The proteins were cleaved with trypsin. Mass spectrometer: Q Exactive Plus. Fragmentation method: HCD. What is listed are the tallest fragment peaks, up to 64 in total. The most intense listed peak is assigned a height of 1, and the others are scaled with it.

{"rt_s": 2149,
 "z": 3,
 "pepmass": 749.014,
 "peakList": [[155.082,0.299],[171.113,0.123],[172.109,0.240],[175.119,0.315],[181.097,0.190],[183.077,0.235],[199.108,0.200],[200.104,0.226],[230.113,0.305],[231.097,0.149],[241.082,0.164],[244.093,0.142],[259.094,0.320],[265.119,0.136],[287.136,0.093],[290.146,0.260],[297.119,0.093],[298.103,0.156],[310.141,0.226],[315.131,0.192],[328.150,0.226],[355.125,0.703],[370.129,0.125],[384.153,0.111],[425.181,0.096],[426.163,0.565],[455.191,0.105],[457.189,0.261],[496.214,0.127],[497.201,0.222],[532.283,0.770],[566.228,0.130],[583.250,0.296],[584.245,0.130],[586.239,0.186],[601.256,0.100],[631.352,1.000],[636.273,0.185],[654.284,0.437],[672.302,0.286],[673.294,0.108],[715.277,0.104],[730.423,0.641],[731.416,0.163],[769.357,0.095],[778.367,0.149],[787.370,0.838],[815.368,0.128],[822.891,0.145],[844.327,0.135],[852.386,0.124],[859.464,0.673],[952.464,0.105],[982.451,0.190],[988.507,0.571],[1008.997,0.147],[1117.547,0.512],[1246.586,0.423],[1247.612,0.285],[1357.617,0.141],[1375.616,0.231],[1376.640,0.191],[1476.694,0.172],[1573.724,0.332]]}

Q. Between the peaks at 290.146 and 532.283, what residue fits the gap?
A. Peak-to-peak difference 242.137; matches lysine (K) with a diglycine remnant of ubiquitin, residue mass 242.138.

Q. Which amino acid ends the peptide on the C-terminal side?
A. That is arginine (R).

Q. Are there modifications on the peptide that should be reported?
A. Yes, the peptide bears a diglycine remnant of ubiquitin on K18.

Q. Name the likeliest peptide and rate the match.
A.
- QADGAASAPTEEEEEVVK(+114.04)DR (confidence 99%)

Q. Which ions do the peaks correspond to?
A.
internal PT-CO 171.113
a(2) 172.109
y(1) 175.119
internal PT-H2O 181.097
b(2)-NH3 183.077
internal PT 199.108
b(2) 200.104
internal AAS 230.113
internal TE 231.097
internal EE-H2O 241.082
internal ADG 244.093
internal EE 259.094
a(3) 287.136
y(2) 290.146
b(3)-H2O 297.119
b(3)-NH3 298.103
internal PTE-H2O 310.141
b(3) 315.131
internal PTE 328.150
b(4)-NH3 355.125
b(5)-H2O 425.181
b(5)-NH3 426.163
b(6)-H2O 496.214
b(6)-NH3 497.201
y(3) 532.283
b(7)-H2O 583.250
internal PTEEE 586.239
b(7) 601.256
y(4) 631.352
b(8)-H2O 654.284
b(8) 672.302
internal PTEEEE 715.277
y(5) 730.423
b(9) 769.357
y(12)-H2O(2+) 778.367
y(12)(2+) 787.370
y(13)(2+) 822.891
b(10)-H2O 852.386
y(6) 859.464
y(7) 988.507
y(8) 1117.547
y(9) 1246.586
y(10)-H2O 1357.617
y(11) 1476.694
y(12) 1573.724